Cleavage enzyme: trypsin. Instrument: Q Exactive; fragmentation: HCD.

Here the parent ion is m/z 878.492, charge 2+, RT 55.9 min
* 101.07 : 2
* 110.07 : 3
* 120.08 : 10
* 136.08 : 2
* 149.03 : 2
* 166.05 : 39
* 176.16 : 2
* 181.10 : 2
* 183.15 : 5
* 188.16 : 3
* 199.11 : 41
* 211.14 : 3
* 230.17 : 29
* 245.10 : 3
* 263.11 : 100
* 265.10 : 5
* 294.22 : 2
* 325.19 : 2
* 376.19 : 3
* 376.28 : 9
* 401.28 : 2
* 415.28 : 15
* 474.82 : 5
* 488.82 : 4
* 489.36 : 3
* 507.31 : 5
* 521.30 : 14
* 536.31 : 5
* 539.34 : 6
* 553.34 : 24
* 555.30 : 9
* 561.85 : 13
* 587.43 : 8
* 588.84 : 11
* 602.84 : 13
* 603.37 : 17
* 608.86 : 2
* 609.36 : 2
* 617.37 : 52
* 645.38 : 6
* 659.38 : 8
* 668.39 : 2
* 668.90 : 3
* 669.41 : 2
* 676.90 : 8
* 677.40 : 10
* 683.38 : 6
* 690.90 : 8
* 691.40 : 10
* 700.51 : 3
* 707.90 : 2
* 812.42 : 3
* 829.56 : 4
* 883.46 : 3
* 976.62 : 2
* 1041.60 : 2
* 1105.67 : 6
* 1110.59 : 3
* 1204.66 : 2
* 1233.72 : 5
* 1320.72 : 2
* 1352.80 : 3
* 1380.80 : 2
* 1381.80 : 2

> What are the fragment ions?
166.05 [y1]; 263.11 [y2]; 376.19 [y3]; 587.43 [b1]; 700.51 [b2]; 829.56 [b3]; 976.62 [b4]; 1105.67 [b5]; 553.34 [b5(2+)]; 1233.72 [b6]; 617.37 [b6(2+)]; 1380.80 [b7]; 690.90 [b7(2+)]; 199.11 [y2-CH4SO]; 245.10 [y2-H2O]; 608.86 [b6-NH3(2+)]; 1352.80 [a7]; 183.15 [int. LP-CO]; 211.14 [int. LP]; 101.07 [immonium Q]; 120.08 [immonium F]; 230.17 [tag ion]; 609.36 [b6-NH3(2+)+i]; 691.40 [b7(2+)+i]; 1381.80 [b7+i]

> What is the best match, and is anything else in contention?
[TMT6plex]-K[TMT6plex]IEFEQFLPM[Oxidation]
Est. probability: 98%

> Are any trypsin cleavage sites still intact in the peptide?
1, after K1.